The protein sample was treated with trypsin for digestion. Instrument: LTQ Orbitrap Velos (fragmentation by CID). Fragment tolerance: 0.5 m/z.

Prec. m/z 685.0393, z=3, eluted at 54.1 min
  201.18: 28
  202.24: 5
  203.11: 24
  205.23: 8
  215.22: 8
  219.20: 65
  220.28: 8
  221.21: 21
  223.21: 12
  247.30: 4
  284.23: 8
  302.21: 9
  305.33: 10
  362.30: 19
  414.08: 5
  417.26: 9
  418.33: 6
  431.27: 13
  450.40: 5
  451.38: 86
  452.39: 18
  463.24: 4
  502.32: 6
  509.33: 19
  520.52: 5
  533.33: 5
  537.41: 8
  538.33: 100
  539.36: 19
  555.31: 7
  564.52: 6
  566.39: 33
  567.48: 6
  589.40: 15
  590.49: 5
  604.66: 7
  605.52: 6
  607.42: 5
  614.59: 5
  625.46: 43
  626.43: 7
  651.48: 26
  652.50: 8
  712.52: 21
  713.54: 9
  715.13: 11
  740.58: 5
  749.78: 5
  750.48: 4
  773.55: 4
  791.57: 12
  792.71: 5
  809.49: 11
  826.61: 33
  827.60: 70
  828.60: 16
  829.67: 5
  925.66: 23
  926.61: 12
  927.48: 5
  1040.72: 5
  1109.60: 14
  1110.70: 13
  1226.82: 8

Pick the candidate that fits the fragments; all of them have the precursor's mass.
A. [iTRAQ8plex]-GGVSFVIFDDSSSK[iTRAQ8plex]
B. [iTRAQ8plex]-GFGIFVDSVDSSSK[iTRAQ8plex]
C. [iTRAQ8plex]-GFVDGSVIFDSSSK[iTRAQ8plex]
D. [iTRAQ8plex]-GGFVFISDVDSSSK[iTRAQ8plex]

Candidate B, [iTRAQ8plex]-GFGIFVDSVDSSSK[iTRAQ8plex]. Matched b and y fragment ions: 10 for A, 15 for B, 9 for C and 12 for D.

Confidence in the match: 99%
Identified fragments:
ion	m/z
b1	362.30
y1	451.38
y1 isotope	452.39
b2	509.33
y2	538.33
y2 isotope	539.36
b8++	564.52
b3	566.39
b3 isotope	567.48
y3-H2O	607.42
y9++	614.59
y3	625.46
y3 isotope	626.43
a4	651.48
y4	712.52
y4 isotope	713.54
b11++	715.13
y5-H2O	809.49
b5	826.61
y5	827.60
y5 isotope	828.60
b6	925.66
y6	926.61
y6 isotope	927.48
b7	1040.72
b9	1226.82